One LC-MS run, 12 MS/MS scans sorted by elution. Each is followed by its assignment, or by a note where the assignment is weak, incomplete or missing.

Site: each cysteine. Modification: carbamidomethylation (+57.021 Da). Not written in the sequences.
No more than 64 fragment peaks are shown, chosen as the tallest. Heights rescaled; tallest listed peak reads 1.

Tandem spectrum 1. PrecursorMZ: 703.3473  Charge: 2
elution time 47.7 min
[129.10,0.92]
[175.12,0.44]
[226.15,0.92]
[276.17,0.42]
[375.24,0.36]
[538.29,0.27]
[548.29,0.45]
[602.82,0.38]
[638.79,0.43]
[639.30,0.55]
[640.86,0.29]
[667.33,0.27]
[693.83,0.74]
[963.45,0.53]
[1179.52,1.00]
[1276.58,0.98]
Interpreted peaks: y(1) +R (175.12), y(4) +MLE (548.29), y(8) (963.45), y(10) +SE (1179.52), y(11) +P (1276.58), y(11)²⁺ (638.79), b(2) +KP (226.15), precursor-H2O²⁺ (693.83), y(11)²⁺ isotope (639.30)
Sequence: KPSESVNDMLER isolated at M+1
Assignment confidence: 90%
Mods: none
Calculated mass: 1403.6715 Da
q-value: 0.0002
Protein match: Dipeptide transport system permease protein dppB (BATR1942_04150, A0ABN3Z971)

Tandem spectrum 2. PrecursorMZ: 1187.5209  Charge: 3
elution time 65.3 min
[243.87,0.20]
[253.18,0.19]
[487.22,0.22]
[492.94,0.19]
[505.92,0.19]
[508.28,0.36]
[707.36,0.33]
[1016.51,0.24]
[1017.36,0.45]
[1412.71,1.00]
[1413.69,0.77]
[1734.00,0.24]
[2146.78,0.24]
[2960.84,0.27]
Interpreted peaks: y(4) (508.28), y(9) (1016.51), y(13) (1412.71), b(18)²⁺ (1017.36)
Sequence: SDQTMNMDDTHTHSESSEIPEGLTAAQHPTYK isolated at M+2
Assignment confidence: 60%

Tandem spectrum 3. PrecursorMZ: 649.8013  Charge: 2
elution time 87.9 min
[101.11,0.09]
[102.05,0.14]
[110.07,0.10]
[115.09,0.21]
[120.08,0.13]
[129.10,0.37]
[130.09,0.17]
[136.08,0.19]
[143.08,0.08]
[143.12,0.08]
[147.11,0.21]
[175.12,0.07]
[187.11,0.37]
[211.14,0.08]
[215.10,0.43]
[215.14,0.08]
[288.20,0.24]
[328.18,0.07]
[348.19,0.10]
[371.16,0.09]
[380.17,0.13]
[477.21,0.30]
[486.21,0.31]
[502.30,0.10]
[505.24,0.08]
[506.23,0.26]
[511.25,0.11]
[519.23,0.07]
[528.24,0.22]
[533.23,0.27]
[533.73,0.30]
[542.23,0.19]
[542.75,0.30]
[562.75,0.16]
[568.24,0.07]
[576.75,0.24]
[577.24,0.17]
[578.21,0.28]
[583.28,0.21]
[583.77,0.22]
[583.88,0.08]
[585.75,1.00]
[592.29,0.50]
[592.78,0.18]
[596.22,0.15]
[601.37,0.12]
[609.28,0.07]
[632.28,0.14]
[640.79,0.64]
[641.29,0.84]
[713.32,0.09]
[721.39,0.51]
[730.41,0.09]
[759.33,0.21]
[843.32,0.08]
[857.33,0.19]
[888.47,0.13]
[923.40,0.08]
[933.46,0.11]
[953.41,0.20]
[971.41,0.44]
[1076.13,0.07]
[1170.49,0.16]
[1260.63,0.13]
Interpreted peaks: y(1) +K (147.11), y(3) +NS (348.19), y(4) +Y (511.25), y(6) +PI (721.39), y(8) +PD(ca) (971.41), y(8)²⁺ (486.21), y(9)²⁺ +L (542.75), y(10)²⁺ +V (592.29), b(2) +DV (215.10), b(3) +L (328.18), b(5) +PD(ca) (578.21), y(1)-H2O (129.10), y(1)-NH3 (130.09), y(7)-NH3 (857.33), y(8)-H2O (953.41), y(8)-H2O²⁺ (477.21), y(10)-H2O²⁺ (583.28), y(10)-NH3²⁺ (583.77), a(2) (187.11), precursor-H2O²⁺ (640.79), precursor-NH3²⁺ (641.29), int. LP (211.14), imm(K) (101.11), imm(Y) (136.08)
Sequence: DVLPDPIYNSK + a calcium ion in place of two protons (+37.947 Da) (site open)
Assignment confidence: 90%
Protein match: Small ribosomal subunit protein uS7 (rpsG, A0ABN3ZGN3)

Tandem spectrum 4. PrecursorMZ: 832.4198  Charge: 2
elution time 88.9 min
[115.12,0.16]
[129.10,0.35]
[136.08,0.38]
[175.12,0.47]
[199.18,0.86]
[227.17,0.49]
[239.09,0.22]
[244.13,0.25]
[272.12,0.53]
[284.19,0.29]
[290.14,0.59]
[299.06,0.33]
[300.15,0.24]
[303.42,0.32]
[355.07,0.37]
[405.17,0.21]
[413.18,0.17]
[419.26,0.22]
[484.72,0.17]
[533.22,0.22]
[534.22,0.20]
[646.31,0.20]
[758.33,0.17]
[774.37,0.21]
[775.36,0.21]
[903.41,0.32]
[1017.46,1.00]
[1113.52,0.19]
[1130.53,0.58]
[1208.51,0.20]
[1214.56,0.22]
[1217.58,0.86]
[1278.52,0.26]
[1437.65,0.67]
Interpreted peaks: y(1) +R (175.12), y(2) +D (290.14), y(3) +N(deam) (405.17), y(4) +E (534.22), y(6) +QI (775.36), y(7) +Q (903.41), y(8) +N (1017.46), y(9) +I (1130.53), y(10) +S (1217.58), y(12) +GY (1437.65), b(2) +LL (227.17), b(3) +G (284.19), y(6)-NH3 (758.33), y(9)-NH3 (1113.52), a(2) (199.18), imm(Y) (136.08)
Sequence: LLGYSINQQIEN(deam)DR
Assignment confidence: 98%
Mods: deamidation on N12
Calculated mass: 1662.8213 Da
Precursor mass error: +2.2 ppm
Protein match: Global transcriptional regulator CodY (codY, A0ABM5LW92)

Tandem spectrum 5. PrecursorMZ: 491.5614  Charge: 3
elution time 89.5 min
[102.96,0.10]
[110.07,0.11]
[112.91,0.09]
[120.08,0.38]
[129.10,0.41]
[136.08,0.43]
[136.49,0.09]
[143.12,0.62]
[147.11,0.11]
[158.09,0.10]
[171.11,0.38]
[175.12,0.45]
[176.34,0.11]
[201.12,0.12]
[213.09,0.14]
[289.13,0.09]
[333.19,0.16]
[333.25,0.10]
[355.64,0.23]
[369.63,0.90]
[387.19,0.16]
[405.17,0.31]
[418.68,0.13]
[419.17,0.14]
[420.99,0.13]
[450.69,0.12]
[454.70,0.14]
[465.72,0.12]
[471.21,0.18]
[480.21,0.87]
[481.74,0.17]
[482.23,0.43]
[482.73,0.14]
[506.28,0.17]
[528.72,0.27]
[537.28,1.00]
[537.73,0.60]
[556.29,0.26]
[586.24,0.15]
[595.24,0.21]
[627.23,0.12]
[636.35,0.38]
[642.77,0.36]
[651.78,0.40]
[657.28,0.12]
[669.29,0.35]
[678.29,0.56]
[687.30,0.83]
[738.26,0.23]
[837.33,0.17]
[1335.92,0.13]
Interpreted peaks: y(1) +R (175.12), y(3) +SA (333.19), y(5) +GF (537.28), y(6) +V (636.35), y(9)²⁺ +GE(ca)V (480.21), y(10)²⁺ +D (537.73), y(11)²⁺ +D (595.24), y(12)²⁺ +L (651.78), y(13)²⁺ +A (687.30), b(2) +VA (171.11), b(7) (738.26), b(8) +V (837.33), y(1)-NH3 (158.09), y(9)-H2O²⁺ (471.21), y(10)-H2O²⁺ (528.72), y(12)-H2O²⁺ (642.77), y(13)-H2O²⁺ (678.29), a(2) (143.12), imm(F) (120.08)
Sequence: VALDDGEVVGFSAR plus a calcium ion in place of two protons (+37.947 Da), site not determined
Assignment confidence: 90%
Protein match: Spore membrane component (BATR1942_09340, A0ABM5LYI6)

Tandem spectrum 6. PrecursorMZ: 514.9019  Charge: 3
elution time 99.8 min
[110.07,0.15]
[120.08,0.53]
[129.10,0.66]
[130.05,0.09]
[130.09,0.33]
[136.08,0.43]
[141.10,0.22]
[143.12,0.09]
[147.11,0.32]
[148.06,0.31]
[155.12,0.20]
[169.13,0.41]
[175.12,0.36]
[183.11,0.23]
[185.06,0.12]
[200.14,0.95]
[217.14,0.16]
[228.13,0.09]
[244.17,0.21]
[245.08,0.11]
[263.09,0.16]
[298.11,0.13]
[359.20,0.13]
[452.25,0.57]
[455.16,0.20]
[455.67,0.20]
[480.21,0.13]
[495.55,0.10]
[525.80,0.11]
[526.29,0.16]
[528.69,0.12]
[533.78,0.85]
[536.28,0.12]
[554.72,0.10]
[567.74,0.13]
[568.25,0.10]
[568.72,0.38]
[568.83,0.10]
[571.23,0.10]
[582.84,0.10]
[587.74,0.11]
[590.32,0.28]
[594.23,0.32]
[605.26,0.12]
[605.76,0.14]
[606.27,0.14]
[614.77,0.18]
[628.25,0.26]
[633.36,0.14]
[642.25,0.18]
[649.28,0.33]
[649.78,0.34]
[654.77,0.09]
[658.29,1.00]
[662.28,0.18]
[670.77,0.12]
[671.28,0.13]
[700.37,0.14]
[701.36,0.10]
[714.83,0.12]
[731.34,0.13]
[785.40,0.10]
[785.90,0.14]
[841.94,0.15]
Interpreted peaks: y(1) +K (147.11), y(5) (633.36), y(10)²⁺ (614.77), y(11)²⁺ +S (658.29), y(12)²⁺ +I (714.83), b(2) +NI (228.13), y(1)-H2O (129.10), y(1)-NH3 (130.09), y(10)-H2O²⁺ (605.76), y(11)-H2O²⁺ (649.28), y(11)-NH3²⁺ (649.78), a(2) (200.14), imm(F) (120.08), y(10)-H2O²⁺ isotope (606.27)
Sequence: NISGANWEPEFIK plus a calcium ion in place of two protons (+37.947 Da), site not determined
Assignment confidence: 40%

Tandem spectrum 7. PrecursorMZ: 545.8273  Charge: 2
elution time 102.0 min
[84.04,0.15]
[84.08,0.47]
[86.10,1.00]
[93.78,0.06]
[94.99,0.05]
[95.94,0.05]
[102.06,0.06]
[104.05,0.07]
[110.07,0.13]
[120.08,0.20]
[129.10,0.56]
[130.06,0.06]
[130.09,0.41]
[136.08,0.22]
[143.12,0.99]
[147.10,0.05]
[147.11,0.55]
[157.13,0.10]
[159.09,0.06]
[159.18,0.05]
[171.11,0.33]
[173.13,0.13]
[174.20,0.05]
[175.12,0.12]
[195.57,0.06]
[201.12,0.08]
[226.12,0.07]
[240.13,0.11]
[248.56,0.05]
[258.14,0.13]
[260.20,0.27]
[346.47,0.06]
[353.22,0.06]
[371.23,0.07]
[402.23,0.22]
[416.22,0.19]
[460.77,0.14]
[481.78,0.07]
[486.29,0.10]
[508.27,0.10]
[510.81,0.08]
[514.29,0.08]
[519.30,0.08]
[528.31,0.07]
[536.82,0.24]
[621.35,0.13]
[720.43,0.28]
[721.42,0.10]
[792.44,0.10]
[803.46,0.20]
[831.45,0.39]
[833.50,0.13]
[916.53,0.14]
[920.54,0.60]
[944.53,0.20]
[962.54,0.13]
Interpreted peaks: y(1) +K (147.11), y(2) +L (260.20), y(4) +PE(na) (508.27), y(5) +L (621.35), y(6) +V (720.43), y(7) +L (833.50), y(8) +S (920.54), y(8)²⁺ (460.77), b(2) +AV (171.11), b(3) +S (258.14), b(4) +L (371.23), b(8) (831.45), b(9) +L (944.53), y(1)-H2O (129.10), y(1)-NH3 (130.09), b(3)-H2O (240.13), b(4)-H2O (353.22), a(2) (143.12), a(8) (803.46), precursor-H2O²⁺ (536.82), int. SL-CO (173.13), int. SL (201.12), imm(K-NH3) (84.08), imm(L/I) (86.10)
Sequence: AVSLVLPELK with a sodium ion in place of a proton (+21.982 Da) (unlocalised)
Assignment confidence: 90%
Protein match: Glyceraldehyde-3-phosphate dehydrogenase (BATR1942_14955, A0ABM5M1G9)

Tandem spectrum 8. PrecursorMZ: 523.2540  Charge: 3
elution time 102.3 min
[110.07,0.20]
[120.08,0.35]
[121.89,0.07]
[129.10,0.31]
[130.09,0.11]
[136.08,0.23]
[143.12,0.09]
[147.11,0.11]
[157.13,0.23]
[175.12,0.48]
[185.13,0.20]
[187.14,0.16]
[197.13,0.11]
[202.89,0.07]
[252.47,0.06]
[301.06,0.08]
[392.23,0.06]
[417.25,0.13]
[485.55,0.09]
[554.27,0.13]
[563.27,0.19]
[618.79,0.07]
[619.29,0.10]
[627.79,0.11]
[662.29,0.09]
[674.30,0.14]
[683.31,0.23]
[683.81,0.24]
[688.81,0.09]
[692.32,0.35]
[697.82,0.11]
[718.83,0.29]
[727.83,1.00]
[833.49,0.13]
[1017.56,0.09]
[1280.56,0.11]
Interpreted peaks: y(1) +R (175.12), y(11)²⁺ (563.27), y(12)²⁺ +E (627.79), y(13)²⁺ +E (692.32), y(14)²⁺ +A (727.83), y(14)³⁺ (485.55), b(2) +IA (185.13), y(11)-H2O²⁺ (554.27), y(12)-H2O²⁺ (618.79), y(13)-H2O²⁺ (683.31), y(14)-H2O²⁺ (718.83), a(2) (157.13), y(12)-H2O²⁺ isotope (619.29), y(13)-H2O²⁺ isotope (683.81)
Sequence: IAEEAGAVAVMALER with a calcium ion in place of two protons (+37.947 Da); the site is not settled
Assignment confidence: 35%

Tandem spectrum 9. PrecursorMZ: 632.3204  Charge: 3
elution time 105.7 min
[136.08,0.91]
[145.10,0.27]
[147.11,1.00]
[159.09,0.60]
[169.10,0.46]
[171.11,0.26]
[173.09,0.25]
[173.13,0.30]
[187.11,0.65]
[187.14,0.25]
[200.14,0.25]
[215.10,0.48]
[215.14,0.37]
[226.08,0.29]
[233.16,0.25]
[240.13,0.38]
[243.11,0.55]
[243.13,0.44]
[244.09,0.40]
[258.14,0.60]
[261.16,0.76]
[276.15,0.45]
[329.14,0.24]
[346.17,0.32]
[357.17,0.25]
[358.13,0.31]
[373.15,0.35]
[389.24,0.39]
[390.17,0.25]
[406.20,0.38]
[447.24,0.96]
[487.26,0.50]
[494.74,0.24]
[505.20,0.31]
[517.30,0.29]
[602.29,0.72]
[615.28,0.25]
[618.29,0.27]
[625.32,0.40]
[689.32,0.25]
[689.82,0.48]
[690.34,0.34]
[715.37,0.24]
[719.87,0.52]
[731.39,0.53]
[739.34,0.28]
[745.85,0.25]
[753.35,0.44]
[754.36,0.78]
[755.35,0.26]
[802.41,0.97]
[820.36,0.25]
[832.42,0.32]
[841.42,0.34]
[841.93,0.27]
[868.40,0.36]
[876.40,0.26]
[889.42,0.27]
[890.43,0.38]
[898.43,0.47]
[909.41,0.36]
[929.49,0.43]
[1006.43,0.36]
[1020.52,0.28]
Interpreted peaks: no assignments
Sequence: unidentified

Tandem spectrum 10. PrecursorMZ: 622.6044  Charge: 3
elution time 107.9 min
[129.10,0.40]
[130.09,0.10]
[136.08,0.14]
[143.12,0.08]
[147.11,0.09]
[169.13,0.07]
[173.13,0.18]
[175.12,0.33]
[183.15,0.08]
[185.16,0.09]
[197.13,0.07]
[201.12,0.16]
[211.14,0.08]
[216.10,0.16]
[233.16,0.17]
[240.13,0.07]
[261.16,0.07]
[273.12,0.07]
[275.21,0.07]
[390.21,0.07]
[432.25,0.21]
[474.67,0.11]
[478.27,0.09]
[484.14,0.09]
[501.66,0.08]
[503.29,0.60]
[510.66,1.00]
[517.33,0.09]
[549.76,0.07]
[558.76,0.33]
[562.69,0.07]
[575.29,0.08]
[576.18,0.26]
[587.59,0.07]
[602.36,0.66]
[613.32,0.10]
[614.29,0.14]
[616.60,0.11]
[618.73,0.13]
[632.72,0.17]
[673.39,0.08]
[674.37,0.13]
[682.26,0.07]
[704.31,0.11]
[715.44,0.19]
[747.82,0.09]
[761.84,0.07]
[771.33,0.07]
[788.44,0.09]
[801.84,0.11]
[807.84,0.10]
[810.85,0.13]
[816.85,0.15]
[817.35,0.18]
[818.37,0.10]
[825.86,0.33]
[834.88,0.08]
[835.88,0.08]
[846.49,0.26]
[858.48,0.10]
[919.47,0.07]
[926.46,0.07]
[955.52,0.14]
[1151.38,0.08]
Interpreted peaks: y(1) +R (175.12), y(4) +SGL (432.25), y(5) +A (503.29), y(6) +V (602.36), y(7) +I (715.44), y(8) +M (846.49), y(13)²⁺ (704.31), y(14)²⁺ +D (761.84), y(16)²⁺ +GA (825.86), b(2) +SQ (216.10), b(3) +G (273.12), b(11) (1151.38), y(16)-H2O²⁺ (816.85), y(16)-NH3²⁺ (817.35), precursor-H2O³⁺ (616.60)
Sequence: SQGADSSSFDMIVASGLR with a calcium ion in place of two protons (+37.947 Da); the site is not settled
Assignment confidence: 90%
Protein match: Aminopeptidase (BATR1942_10545, A0ABM5LYU6)

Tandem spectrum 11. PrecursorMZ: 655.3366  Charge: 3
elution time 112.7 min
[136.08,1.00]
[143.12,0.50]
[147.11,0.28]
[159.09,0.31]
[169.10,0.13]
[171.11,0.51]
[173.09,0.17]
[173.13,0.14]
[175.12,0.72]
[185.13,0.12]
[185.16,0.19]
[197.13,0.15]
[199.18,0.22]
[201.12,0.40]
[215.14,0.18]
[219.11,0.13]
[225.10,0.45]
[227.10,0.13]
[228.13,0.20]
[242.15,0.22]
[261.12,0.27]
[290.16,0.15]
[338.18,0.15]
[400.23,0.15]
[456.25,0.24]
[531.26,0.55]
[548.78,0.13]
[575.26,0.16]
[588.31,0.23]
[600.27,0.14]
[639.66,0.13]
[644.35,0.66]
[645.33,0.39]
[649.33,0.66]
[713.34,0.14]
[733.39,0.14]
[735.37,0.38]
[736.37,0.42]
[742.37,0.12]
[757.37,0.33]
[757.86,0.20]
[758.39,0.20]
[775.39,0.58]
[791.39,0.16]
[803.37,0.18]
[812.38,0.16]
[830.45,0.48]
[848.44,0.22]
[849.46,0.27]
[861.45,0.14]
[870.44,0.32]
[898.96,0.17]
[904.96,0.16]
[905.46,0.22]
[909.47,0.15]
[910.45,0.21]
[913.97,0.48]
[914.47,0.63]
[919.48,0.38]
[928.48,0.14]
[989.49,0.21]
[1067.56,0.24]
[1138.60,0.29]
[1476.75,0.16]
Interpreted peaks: no assignments
Sequence: no confident match

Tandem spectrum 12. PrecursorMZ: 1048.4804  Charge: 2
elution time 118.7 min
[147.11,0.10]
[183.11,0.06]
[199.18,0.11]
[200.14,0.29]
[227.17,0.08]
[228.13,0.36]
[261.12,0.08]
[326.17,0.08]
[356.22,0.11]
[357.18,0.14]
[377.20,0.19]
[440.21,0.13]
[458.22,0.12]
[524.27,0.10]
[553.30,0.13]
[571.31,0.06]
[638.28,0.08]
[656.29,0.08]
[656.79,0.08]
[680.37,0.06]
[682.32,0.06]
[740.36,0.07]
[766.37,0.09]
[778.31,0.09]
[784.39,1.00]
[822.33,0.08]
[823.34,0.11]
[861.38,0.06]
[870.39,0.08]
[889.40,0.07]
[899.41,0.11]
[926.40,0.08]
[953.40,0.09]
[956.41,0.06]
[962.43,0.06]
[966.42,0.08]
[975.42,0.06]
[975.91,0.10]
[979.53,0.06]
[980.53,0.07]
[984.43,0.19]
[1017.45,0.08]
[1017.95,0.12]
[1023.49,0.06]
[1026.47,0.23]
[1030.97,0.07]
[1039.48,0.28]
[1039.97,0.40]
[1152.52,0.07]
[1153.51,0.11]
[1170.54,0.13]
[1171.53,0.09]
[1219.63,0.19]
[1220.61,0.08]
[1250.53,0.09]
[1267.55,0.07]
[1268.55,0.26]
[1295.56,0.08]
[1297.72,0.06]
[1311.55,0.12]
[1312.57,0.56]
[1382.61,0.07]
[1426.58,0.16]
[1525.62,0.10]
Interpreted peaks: y(1) +K (147.11), y(3) +TE (377.20), y(4) +F (524.27), y(6) +PY (784.39), y(7) +D (899.41), y(11) (1426.58), y(14)²⁺ +TLV (870.39), b(2) +NL (228.13), b(3) +E (357.18), b(4) +T (458.22), b(5) +L (571.31), b(7) +VD(ca) (823.34), b(11) (1312.57), y(6)-H2O (766.37), y(14)-H2O²⁺ (861.38), y(15)-NH3²⁺ (926.40), b(4)-H2O (440.21), b(5)-H2O (553.30), b(8)-NH3 (953.40), b(11)-NH3 (1295.56), a(2) (200.14), precursor-H2O²⁺ (1039.48), precursor-NH3²⁺ (1039.97), int. PY (261.12), int. PYFTE (638.28)
Sequence: NLETLVDFVQDPYFTEK + a calcium ion in place of two protons (+37.947 Da) (site open)
Assignment confidence: 90%
Protein match: Processing protease (BATR1942_06235, A0ABM5LWW2)

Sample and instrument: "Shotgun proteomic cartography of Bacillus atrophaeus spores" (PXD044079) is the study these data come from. Sample source (organism): Bacillus atrophaeus ATCC 9372. Recorded for this sample: strain: ATCC 9372; material: spores; extract: SDS-PAGE single band, trypsin digest. Proteins were cut into peptides with trypsin. The mass spectrometer was Q Exactive HF.